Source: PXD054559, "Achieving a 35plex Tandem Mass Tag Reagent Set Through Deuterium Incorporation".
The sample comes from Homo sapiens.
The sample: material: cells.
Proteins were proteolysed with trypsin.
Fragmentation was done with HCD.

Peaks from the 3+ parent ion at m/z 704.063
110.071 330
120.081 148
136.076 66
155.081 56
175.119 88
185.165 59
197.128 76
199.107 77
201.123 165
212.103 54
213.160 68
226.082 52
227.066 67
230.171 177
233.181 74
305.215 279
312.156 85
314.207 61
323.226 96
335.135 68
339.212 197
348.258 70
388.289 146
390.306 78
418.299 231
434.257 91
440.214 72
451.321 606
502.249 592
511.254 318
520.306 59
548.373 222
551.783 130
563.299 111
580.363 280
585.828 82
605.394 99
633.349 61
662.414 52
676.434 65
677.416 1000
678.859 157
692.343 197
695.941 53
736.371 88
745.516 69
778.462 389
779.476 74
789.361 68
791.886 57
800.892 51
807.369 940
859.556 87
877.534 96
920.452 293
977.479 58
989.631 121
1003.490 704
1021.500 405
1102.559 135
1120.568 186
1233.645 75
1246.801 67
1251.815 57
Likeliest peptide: [+304.2071]-EEEDITVLVTPEK[+304.2071]
How sure: very high, 99%
Modified residues: a TMTpro tag on the N-terminus and a TMTpro tag on K13
Monoisotopic mass: 2109.1702 Da
Protein match: Proline/serine-rich coiled-coil protein 1 (PSRC1, Q6PGN9)
Organism: Homo sapiens
Measured neutral mass: 2109.167 Da
Peak labels:
y3: 677.416
b4: 807.369
b6-H2O: 1003.490
y1: 451.321
b6: 1021.500
y4: 778.462
b5: 920.452
y2: 580.363
cleaved tag: 305.215
y3++: 339.212
b3: 692.343
b7: 1120.568
internal TV: 201.123
b7-H2O: 1102.559
b2: 563.299
y5: 877.534
b1: 434.257
internal TP: 199.107
b8: 1233.645
b4-H2O: 789.361
internal VL: 213.160
internal ITV: 314.207
internal VL-CO: 185.165